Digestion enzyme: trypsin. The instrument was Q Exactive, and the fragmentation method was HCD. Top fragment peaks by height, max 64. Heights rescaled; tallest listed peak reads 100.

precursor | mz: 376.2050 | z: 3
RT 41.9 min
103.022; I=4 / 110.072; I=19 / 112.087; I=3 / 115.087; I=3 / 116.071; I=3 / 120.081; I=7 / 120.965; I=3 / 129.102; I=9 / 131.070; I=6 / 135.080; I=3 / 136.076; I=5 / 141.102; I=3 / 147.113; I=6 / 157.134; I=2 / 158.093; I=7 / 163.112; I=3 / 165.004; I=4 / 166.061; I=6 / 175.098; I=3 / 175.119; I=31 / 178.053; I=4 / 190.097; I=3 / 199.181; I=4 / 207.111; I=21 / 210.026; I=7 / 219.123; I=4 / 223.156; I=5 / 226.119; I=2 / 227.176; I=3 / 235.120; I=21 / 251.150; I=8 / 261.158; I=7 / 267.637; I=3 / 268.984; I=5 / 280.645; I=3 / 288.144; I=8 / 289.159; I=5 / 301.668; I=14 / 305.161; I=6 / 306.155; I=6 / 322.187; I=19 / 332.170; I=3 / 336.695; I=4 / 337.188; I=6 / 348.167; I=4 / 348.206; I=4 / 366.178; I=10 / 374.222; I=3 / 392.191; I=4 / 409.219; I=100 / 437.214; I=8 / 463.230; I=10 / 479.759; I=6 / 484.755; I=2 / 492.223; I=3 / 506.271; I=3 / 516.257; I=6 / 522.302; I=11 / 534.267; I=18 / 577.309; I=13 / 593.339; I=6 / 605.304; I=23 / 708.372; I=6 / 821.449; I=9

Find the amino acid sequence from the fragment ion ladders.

A neutral mass of 1125.593 Da follows from the precursor at m/z 376.2050 with charge 3+.

y ladder, read from the C-terminal end, beginning with water plus a proton (19.018):
y1 175.119: +156.101 = R
y2 322.187: +147.068 = F
y3 409.219: +87.032 = S
y4 522.302: +113.083 = L/I
y5 593.339: +71.037 = A
y6 708.372: +115.033 = D
y7 821.449: +113.077 = L/I
Last y ion to MH+: 305.15 = an unassigned stretch

b ions: N-terminus first, starting mass one proton (1.007):
b? 306.155: +305.148 = an unassigned stretch
b? 534.267: +228.112 = a gap that could be D + L/I, or E + V, or M + P
b? 605.304: +71.037 = A

So far the sequence reads {305.148}LDALSFR, with masses in place of the unread parts. Read L as L or I.

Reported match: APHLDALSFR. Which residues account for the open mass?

The gap of 305.148 is APH, calculated 305.149.
The peptide's calculated mass is 1125.593 Da.

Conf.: almost certain, 99%
Fragment matches: 175.12 [y1]; 322.19 [y2]; 409.22 [y3]; 522.30 [y4]; 593.34 [y5]; 708.37 [y6]; 821.45 [y7]; 479.76 [y8(2+)]; 306.16 [b3]; 534.27 [b5]; 267.64 [b5(2+)]; 605.30 [b6]; 158.09 [y1-NH3]; 305.16 [y2-NH3]; 392.19 [y3-NH3]; 288.14 [b3-H2O]; 516.26 [b5-H2O]; 141.10 [a2]; 506.27 [a5]; 577.31 [a6]; 223.16 [internal HL-CO]; 235.12 [internal PH]; 251.15 [internal HL]; 348.21 [internal PHL]; 366.18 [internal HLD]; 437.21 [internal HLDA]; 463.23 [internal PHLD]; 110.07 [immonium H]; 112.09 [immonium R-NH3]; 120.08 [immonium F]